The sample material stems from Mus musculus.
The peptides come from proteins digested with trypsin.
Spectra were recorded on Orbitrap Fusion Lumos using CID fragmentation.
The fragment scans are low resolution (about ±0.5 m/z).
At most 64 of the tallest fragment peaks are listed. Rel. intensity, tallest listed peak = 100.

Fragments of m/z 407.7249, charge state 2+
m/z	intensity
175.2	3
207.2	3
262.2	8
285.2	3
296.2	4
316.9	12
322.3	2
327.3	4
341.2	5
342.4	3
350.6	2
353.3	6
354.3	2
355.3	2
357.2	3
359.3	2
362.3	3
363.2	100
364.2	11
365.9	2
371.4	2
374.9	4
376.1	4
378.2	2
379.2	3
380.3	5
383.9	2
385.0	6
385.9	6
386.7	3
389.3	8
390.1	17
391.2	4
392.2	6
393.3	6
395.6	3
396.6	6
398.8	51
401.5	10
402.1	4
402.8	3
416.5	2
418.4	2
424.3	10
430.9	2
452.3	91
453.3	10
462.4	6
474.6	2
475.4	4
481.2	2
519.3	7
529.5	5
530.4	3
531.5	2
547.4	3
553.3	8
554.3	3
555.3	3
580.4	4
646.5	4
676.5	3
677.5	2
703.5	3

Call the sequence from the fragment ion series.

Since the precursor at m/z 407.7249 has charge 2+, its neutral mass is 813.435 Da.

Reading the y ions from the C-terminus, with water plus a proton (19.018) as the start:
y1 175.2: +156.2 = R
y2 262.2: +87.0 = S
y3 363.2: +101.0 = T
y4 462.4: +99.2 = V
y5 519.3: +56.9 = G
y7 703.5: +184.2 = tentatively A + L/I, or P + S, order unknown
MH+ - last y ion: 110.9 = unidentified residues

b ladder (N-terminus first), start = proton (1.007):
b ion 296.2: +295.2 = unidentified residues
b ion 353.3: +57.1 = G
b ion 452.3: +99.0 = V
b ion 553.3: +101.0 = T
What remains between the final b ion and the whole peptide (MH+, less water)? 243.1 = tentatively D + K/Q, or E + N, or G + W, or R + S, order unknown

What the steps support is [110.9][184.2]GVTSR; they leave the rest open.

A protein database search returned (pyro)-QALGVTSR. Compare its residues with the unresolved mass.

110.9 Da is (pyro)-Q, whose residues add up to 111.032.
184.2 Da is AL, whose residues add up to 184.121.
Its calculated mass is 813.434 Da, and the precursor gives 813.435.

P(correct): 99%
Assignments: 175.2 (y1) | 262.2 (y2) | 296.2 (b3) | 316.9 (y6²⁺) | 353.3 (b4) | 363.2 (y3) | 364.2 (y3+i) | 398.8 (precursor-H2O²⁺) | 424.3 (a5) | 452.3 (b5) | 453.3 (b5+i) | 462.4 (y4) | 519.3 (y5) | 553.3 (b6) | 554.3 (b6+i) | 703.5 (y7)